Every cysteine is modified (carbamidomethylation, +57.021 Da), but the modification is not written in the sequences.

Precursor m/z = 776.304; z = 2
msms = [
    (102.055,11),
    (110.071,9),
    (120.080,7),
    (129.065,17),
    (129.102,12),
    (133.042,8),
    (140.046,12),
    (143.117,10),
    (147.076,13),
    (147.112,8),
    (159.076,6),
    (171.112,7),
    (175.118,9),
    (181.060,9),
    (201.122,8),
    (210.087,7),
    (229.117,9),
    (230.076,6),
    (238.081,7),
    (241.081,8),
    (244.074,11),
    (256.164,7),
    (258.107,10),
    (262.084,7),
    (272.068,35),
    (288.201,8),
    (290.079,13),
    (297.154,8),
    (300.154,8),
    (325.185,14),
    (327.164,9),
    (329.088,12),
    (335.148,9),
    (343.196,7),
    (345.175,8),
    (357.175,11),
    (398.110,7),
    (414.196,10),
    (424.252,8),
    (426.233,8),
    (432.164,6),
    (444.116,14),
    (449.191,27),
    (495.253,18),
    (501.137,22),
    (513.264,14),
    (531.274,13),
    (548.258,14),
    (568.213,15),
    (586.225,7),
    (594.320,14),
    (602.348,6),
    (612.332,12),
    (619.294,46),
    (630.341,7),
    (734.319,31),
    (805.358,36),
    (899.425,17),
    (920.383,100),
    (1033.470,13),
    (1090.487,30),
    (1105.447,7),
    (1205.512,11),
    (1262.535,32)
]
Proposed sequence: ECGN(deam)GIDADAVNCR
Probability: 90%
Elemental formula: C58H94N20O26S2
Monoisotopic mass: 1550.6090 Da
From protein: Uncharacterized protein LOC116307697 (LOC116307697, A0A6P8J2R6)
Protein positions: 53-66
Observed mass: 1550.593 Da
Residues the ladder does not order: E1-C2
Fragment matches: 102.055 -> a1; 133.042 -> imm. C(cam); 143.117 -> int GI-CO; 171.112 -> int GI; 175.118 -> y1; 201.122 -> int ID-CO; 229.117 -> int ID; 230.076 -> int GN(deam)G; 258.107 -> int ADA; 262.084 -> a2; 272.068 -> b2-H2O; 290.079 -> b2; 300.154 -> int IDA; 329.088 -> b3-H2O; 335.148 -> y2; 357.175 -> int GIDA; 432.164 -> y3-NH3; 444.116 -> b4-H2O; 449.191 -> y3; 501.137 -> b5-H2O; 548.258 -> y4; 619.294 -> y5; 734.319 -> y6; 805.358 -> y7; 920.383 -> y8; 1033.470 -> y9; 1090.487 -> y10; 1205.512 -> y11; 1262.535 -> y12

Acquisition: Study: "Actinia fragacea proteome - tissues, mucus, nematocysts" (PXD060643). The sample comes from Actinia fragacea. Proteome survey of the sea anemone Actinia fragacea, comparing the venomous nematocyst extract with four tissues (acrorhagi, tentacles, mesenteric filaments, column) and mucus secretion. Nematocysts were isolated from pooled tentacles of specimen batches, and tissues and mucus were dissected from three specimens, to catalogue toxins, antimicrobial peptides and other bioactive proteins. The sample: extract: SDT buffer protein extract, trypsin digest. Digestion protease: trypsin. Fragmentation: HCD; instrument: Q Exactive HF.